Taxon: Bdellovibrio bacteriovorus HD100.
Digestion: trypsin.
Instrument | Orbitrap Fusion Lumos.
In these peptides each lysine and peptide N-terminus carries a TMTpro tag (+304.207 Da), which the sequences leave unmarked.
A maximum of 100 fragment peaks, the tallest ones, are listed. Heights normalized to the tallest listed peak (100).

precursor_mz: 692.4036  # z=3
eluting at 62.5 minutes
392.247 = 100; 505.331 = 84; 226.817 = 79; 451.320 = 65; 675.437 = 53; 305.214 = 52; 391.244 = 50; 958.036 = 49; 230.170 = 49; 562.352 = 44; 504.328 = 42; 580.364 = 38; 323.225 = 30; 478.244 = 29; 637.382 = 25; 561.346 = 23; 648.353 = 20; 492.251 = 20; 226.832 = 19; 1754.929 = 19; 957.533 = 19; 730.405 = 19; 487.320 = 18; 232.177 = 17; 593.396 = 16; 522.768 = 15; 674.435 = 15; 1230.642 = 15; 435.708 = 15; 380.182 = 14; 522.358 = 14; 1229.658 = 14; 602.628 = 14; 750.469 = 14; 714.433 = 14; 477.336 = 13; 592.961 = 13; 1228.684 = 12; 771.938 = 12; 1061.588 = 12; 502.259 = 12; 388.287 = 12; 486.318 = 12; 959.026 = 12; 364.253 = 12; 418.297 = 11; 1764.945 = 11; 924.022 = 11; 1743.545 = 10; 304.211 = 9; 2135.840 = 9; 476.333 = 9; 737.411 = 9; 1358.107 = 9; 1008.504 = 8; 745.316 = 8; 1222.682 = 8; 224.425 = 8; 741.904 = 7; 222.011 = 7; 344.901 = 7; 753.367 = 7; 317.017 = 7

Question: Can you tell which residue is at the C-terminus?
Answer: Lysine, i.e. K.

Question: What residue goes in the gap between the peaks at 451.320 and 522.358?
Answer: The gap is 71.038, which matches alanine (A), residue mass 71.037.

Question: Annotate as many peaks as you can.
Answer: 451.320 = y1 +K; 522.358 = y2 +A; 593.396 = y3 +A; 714.433 = y7^2; 771.938 = y8^2 +D; 418.297 = b1 +L; 648.353 = b3 +DD; 741.904 = b7^2; 505.331 = a2; 305.214 = whole tag

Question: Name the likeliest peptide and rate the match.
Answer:
1) LDDSWKEAAK - 99%

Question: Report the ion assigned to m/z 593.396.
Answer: The ion at m/z 593.396 is y3, corresponding to the last 3 residues (AAK), charge 1+.